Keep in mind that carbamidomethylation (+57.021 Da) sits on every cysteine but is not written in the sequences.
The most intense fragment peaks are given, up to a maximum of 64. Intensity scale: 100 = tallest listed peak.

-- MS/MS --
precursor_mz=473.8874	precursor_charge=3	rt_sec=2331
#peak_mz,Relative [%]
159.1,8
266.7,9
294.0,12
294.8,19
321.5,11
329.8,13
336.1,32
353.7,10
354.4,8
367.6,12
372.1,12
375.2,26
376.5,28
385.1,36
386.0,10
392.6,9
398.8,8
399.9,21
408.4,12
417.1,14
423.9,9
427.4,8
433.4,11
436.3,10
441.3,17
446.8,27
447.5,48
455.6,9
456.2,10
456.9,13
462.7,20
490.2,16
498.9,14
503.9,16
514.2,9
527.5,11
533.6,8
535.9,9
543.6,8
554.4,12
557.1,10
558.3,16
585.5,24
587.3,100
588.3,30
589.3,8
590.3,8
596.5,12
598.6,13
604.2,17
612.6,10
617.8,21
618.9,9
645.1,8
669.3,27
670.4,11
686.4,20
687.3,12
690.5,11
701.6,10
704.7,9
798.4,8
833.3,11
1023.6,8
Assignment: WYHAQM[Oxidation]PDSLR
Conf.: almost certain, 99%
Mods: oxidation on M6
Formula: C63H90N18O18S
Error: +0.2 ppm
Backbone bonds with an ion: 6 of 10
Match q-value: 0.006
Source protein: Protein ELYS (AHCTF1, Q8WYP5)
Position in protein: 407-417
Order taken from the database: W1-Y2, H3-A4, S9-R11
Peak identities: imm W (159.1); y5^2 (294.0); y6^2 (367.6); y3 (375.2); y4 (490.2); y9^2 (535.9); b4 (558.3); y5 (587.3); y5 isotope (588.3); b5 (686.4); b5 isotope (687.3); b6 (833.3)

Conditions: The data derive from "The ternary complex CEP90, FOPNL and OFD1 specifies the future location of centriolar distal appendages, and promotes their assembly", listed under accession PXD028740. The origin of the sample is Homo sapiens. Conditions of this sample: strain: HEK293 Flp-In T-REx; material: centrosome-nucleus complexes; extract: streptavidin pull-down (BioID). enzyme=trypsin. Acquisition: CID on Orbitrap Fusion. Fragment masses are of low resolution, good to about 0.5 m/z.